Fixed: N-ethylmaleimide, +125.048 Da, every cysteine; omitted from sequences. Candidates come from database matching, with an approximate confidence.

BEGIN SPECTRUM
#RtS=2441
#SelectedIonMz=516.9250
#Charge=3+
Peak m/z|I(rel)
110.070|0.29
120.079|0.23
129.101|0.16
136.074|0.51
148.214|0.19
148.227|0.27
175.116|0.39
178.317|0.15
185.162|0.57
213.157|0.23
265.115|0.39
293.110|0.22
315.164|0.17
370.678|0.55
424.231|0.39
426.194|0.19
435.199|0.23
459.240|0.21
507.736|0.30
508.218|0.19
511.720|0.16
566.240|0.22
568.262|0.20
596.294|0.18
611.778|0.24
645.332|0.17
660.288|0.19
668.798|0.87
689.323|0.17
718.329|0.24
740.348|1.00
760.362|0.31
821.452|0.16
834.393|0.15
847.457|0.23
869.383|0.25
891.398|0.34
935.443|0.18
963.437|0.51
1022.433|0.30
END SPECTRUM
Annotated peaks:
645.33: y6
760.36: y7
891.40: y8
1022.43: y9
511.72: y9++
568.26: y10++
611.78: y11++
668.80: y12++
718.33: y13++
213.16: b2
129.10: y1-H2O
660.29: y12-NH3++
185.16: a2
315.16: internal NSL
Possible peptides: {"LVNSLMMN[Deamidated]GRNNGK": "highly likely, 95%"}
Formula: C62H109N21O21S2; Calculated monoisotopic mass: 1547.7548 Da; Bond coverage: 8 of 13; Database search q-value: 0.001; Measured neutral mass: 1547.753 Da; Order not shown by the fragments: G9-K14

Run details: Species listed for the study: Yarrowia lipolytica and Rhodotorula toruloides. Sample conditions: strain: IFO0880; material: cells; method: label-free data-dependent acquisition, Orbitrap Fusion Lumos. Digestion protease: trypsin. Precursors were fragmented using HCD.